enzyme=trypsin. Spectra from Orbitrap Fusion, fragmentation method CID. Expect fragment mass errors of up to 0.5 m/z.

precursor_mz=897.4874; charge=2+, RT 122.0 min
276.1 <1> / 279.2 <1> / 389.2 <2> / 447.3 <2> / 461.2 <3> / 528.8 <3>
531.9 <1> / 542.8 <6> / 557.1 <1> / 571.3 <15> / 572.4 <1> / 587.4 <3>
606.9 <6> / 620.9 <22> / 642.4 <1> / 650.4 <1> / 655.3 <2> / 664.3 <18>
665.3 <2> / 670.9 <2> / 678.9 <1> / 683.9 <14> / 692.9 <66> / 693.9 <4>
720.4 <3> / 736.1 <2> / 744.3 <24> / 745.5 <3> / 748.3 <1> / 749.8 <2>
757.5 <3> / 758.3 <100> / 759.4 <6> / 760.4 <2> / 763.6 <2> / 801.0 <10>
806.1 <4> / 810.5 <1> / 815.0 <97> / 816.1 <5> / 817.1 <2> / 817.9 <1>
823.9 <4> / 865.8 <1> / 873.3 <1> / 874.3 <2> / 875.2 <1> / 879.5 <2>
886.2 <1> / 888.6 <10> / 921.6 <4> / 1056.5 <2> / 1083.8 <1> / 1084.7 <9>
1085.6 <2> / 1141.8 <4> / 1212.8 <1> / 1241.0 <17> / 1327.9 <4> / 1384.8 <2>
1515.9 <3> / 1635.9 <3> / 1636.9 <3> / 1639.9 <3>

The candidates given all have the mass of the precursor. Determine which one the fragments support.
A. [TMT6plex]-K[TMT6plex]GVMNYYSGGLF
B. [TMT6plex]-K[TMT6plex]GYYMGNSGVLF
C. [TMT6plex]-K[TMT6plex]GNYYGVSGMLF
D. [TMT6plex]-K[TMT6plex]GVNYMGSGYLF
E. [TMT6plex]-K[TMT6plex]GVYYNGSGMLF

C
In terms of matched b and y ions, the counts are 7 for A, 6 for B, 16 for C, 5 for D and 12 for E.

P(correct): 0.99
Marked peaks: [(279.2, "y2"), (587.4, "b1"), (758.3, "b3"), (921.6, "b4"), (1084.7, "b5"), (1141.8, "b6"), (571.3, "b6²⁺"), (1241.0, "b7"), (620.9, "b7²⁺"), (1327.9, "b8"), (664.3, "b8²⁺"), (1384.8, "b9"), (692.9, "b9²⁺"), (1515.9, "b10"), (815.0, "b11²⁺"), (888.6, "parent-H2O²⁺"), (759.4, "b3 M+1"), (1085.6, "b5 M+1")]